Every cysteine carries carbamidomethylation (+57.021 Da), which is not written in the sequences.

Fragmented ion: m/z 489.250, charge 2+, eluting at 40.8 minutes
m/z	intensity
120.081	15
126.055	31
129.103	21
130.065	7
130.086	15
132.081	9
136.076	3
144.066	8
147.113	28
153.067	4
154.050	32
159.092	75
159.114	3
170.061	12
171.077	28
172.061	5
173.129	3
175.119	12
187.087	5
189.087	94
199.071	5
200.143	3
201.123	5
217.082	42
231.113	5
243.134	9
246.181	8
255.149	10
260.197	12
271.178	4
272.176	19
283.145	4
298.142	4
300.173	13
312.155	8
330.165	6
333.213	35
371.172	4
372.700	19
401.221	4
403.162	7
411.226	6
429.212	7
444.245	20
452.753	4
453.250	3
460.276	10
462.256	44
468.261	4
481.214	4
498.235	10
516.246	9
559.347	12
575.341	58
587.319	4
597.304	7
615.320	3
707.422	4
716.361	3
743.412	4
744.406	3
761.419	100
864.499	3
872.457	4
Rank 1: SEWLESVK [0.99]
Matched intensity: 69%
Backbone bonds with an ion: 6 of 7
Protein: Complement component C6 (C6, P13671)
Residues: 470-477
Species: Homo sapiens
Precursor neutral mass: 976.485 Da
Order not shown by the fragments: S1-E2
Explained peaks:
| m/z | ion |
|---|---|
| 129.103 | y1-H2O |
| 130.086 | y1-NH3 |
| 147.113 | y1 |
| 159.092 | Imm-W |
| 189.087 | a2 |
| 199.071 | b2-H2O |
| 217.082 | b2 |
| 243.134 | LE internal |
| 246.181 | y2 |
| 272.176 | WL-CO internal |
| 300.173 | WL internal |
| 312.155 | LES-H2O internal |
| 330.165 | LES internal |
| 333.213 | y3 |
| 372.700 | y6-NH3^2 |
| 403.162 | b3 |
| 429.212 | EWL internal |
| 444.245 | y4-H2O |
| 462.256 | y4 |
| 498.235 | b4-H2O |
| 516.246 | b4 |
| 575.341 | y5 |
| 743.412 | y6-H2O |
| 761.419 | y6 |
| 872.457 | y7-H2O |

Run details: Species of origin: Homo sapiens. Dissociation method: HCD.